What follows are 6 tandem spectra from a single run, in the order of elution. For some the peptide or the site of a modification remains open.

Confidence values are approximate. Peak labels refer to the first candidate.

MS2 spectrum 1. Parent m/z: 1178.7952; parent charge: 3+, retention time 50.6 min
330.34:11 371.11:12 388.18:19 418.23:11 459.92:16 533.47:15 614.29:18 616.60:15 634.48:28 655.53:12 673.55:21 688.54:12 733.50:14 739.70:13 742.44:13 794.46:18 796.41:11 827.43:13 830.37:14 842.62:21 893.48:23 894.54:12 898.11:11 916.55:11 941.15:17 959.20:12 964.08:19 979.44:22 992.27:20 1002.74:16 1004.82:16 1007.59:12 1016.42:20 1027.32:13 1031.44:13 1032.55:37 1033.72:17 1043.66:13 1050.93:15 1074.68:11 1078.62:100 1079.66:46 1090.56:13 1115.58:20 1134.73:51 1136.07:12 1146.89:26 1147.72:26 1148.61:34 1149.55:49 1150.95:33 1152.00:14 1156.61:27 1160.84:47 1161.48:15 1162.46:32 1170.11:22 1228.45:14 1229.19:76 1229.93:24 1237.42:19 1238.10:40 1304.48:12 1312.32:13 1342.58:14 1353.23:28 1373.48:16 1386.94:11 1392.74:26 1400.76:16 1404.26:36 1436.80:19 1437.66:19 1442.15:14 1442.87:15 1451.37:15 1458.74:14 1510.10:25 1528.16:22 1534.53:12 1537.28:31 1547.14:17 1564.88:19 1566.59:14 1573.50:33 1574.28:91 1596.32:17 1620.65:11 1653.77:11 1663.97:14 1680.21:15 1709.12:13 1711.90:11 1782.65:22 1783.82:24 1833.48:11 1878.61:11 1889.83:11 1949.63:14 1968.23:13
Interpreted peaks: {"y5": 533.47, "y6": 634.48, "y7": 733.50, "y8": 893.48, "y10": 1078.62, "y11": 1149.55, "y14": 1566.59, "y17++": 941.15, "y25++": 1353.23, "y29++": 1573.50, "b3": 388.18, "b5": 614.29, "b13": 1436.80, "b15": 1653.77, "b16": 1782.65, "b31++": 1680.21, "b24-H2O++": 1312.32, "a9": 1032.55, "y8 iso1": 894.54, "y10 iso1": 1079.66, "b16 iso1": 1783.82}
Best candidate: C(+57.02)QVPENTC(+57.02)ASSSDC(+57.02)GEGQEC(+57.02)QAGQC(+57.02)VTASAER as its M+1 isotope [60%] or C(+57.02)QVPENTC(+57.02)ASSSDC(+57.02)GEGQ(+0.98)EC(+57.02)QAGQC(+57.02)VTASAER [25%] or something unlisted [15%]

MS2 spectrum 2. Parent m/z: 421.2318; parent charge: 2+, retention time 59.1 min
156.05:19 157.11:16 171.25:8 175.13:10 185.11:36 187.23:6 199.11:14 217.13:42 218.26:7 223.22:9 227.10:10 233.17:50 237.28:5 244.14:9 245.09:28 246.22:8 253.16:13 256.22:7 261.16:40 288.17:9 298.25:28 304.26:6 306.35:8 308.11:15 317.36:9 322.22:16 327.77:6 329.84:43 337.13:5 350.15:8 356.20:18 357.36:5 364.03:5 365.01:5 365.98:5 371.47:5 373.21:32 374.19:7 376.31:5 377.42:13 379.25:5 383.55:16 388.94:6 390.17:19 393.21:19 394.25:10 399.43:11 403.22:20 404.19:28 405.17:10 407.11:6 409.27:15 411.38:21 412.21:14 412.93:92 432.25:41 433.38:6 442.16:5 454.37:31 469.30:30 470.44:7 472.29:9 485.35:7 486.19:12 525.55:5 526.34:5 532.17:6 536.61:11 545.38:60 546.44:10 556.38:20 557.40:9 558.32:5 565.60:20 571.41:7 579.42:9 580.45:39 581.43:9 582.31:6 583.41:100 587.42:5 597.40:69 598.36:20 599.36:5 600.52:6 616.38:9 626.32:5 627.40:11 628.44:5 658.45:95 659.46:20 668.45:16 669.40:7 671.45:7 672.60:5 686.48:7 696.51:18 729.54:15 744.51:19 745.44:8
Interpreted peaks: {"y1": 156.05, "y4": 469.30, "y5": 597.40, "y6": 744.51, "b2": 245.09, "b3": 373.21, "b4": 486.19, "b5": 587.42, "b6": 686.48, "b2-H2O": 227.10, "a2": 217.13, "y3 or b3-NH3": 356.20, "b3 iso1": 374.19, "y4 iso1": 470.44, "y5 iso1": 598.36, "y6 iso1": 745.44}
Best candidate: PFQITVH [99%]

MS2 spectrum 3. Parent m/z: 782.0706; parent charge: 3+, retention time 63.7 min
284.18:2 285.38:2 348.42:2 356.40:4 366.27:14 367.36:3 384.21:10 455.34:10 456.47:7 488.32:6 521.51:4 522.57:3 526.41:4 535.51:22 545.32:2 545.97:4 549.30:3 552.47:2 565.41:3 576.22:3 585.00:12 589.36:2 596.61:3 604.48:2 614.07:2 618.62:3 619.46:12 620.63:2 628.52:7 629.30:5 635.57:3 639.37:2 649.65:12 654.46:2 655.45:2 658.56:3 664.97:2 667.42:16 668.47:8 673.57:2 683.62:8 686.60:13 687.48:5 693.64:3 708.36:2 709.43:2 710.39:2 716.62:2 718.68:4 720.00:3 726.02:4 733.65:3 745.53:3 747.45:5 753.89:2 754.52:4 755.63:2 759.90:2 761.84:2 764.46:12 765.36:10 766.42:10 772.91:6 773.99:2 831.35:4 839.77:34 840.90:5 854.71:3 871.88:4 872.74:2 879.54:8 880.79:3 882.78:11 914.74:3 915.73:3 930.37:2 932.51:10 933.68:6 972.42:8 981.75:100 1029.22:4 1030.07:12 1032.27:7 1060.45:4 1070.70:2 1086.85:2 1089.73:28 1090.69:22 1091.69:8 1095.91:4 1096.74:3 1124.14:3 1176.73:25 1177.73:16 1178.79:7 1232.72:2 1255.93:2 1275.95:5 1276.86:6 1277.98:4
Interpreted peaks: {"y5": 488.32, "y7": 766.42, "y8": 879.54, "y10": 1089.73, "y11": 1176.73, "y16++": 839.77, "y23++": 1124.14, "b5": 384.21, "b8": 667.42, "b9": 764.46, "b11": 932.51, "b12++": 535.51, "b13++": 585.00, "b5-H2O": 366.27, "b14-H2O++": 619.46, "b5-H2O iso1": 367.36, "b8 iso1": 668.47, "b11 iso1": 933.68, "y10 iso1": 1090.69, "y11 iso1": 1177.73}
Best candidate: PGAGTPGEPPAHVSPLLYDAQAAK [99%]

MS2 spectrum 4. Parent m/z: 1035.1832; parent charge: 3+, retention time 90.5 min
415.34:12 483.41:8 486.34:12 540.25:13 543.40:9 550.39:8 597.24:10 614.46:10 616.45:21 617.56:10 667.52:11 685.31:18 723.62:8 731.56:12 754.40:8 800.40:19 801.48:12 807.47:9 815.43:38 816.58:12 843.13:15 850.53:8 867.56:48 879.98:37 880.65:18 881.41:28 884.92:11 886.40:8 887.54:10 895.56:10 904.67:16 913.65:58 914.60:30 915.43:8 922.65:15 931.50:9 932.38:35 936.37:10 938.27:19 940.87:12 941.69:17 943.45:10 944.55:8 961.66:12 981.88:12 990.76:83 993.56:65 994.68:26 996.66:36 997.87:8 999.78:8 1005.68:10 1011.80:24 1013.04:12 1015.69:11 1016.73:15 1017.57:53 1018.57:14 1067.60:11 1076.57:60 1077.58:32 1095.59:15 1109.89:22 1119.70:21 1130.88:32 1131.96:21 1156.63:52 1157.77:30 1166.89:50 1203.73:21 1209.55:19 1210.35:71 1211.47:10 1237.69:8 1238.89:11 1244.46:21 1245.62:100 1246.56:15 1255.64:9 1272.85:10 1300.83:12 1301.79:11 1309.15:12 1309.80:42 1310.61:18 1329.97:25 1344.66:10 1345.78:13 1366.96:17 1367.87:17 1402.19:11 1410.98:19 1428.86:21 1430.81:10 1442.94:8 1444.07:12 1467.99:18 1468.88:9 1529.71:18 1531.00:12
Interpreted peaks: none made
Best candidate: no confident match

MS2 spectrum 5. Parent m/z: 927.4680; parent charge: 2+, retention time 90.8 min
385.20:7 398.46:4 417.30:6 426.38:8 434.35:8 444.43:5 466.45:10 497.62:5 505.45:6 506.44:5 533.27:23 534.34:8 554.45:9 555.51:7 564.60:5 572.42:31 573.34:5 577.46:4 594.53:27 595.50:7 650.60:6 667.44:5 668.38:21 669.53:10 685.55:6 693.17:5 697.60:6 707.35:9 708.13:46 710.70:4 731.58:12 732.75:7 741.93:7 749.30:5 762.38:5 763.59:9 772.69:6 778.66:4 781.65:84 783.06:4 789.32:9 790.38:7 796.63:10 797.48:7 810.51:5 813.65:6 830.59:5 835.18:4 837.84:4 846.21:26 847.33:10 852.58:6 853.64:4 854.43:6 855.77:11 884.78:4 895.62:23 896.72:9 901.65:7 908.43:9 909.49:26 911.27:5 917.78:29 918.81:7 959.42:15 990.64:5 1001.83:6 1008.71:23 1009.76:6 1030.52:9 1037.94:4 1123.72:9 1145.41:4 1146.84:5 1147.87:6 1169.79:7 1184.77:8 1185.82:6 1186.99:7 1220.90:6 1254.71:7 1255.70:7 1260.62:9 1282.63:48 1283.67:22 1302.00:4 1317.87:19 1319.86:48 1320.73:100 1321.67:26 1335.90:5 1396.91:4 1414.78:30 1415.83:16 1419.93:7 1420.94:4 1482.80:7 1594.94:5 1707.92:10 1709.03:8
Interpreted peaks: {"y6": 572.42, "y7": 685.55, "y9": 895.62, "y10": 1008.71, "y11": 1123.72, "y12": 1260.62, "y13": 1317.87, "y14": 1414.78, "y14++": 708.13, "y15++": 781.65, "b8": 959.42, "b11": 1282.63, "b15": 1594.94, "b16": 1707.92, "y6-H2O": 554.45, "y7-H2O": 667.44, "y7-NH3": 668.38, "y10-H2O": 990.64, "a11": 1254.71, "b7 or y16++": 846.21, "y6 iso1": 573.34, "y7-NH3 iso1": 669.53, "y9 iso1": 896.72, "y10 iso1": 1009.76, "b11 iso1": 1283.67, "y14 iso1": 1415.83, "b16 iso1": 1709.03}
Best candidate: YEFPGDDIPIIPGSALK + a sodium ion in place of a proton (+21.982 Da) (site open) [90%]

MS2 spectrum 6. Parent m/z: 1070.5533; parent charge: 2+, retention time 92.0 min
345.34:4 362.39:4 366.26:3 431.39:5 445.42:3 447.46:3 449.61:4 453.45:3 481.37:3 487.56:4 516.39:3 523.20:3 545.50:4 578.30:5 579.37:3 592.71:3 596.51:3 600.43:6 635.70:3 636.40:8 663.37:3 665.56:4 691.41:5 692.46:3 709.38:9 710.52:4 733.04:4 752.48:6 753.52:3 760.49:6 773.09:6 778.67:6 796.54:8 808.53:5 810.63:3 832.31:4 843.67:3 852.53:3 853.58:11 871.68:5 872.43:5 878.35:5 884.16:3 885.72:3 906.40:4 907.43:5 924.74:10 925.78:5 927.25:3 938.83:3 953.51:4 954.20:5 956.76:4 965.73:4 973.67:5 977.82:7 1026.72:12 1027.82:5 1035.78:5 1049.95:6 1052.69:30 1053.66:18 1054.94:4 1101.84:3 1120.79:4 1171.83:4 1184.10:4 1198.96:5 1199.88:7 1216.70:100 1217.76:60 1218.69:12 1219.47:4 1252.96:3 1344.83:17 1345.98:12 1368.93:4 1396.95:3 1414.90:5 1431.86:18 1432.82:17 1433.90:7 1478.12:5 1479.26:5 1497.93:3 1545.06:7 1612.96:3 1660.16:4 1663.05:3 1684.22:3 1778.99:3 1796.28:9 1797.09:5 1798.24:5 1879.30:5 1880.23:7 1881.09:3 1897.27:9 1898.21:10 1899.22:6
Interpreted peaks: {"y3": 345.34, "y6": 600.43, "y11": 1216.70, "y12": 1344.83, "y13": 1431.86, "y14": 1545.06, "b4": 481.37, "b5": 596.51, "b6": 709.38, "b7": 796.54, "b8": 924.74, "b16": 1796.28, "b17": 1897.27, "y9-NH3": 973.67, "y10-H2O": 1101.84, "y13-NH3": 1414.90, "b5-H2O": 578.30, "b6-H2O": 691.41, "b16-NH3": 1778.99, "a4": 453.45, "b6 iso1": 710.52, "b8 iso1": 925.78, "y11 iso1": 1217.76, "y12 iso1": 1345.98, "y13 iso1": 1432.82, "b16 iso1": 1797.09, "b17 iso1": 1898.21}
Best candidate: FSFVDLSKPENFEAAITPK [99%]

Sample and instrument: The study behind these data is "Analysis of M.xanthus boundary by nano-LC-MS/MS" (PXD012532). Source species: Myxococcus xanthus DK 1622. Recorded for this sample: strain: DK1622; material: colony cells from interaction zone; medium: CTT agar (1.5%); pairing: wild type with wild type (non-boundary); genotype: wild type. Protein cleavage by trypsin. Fragmentation: CID; instrument: LTQ Orbitrap Velos. Fragment m/z values are accurate only to about 0.5.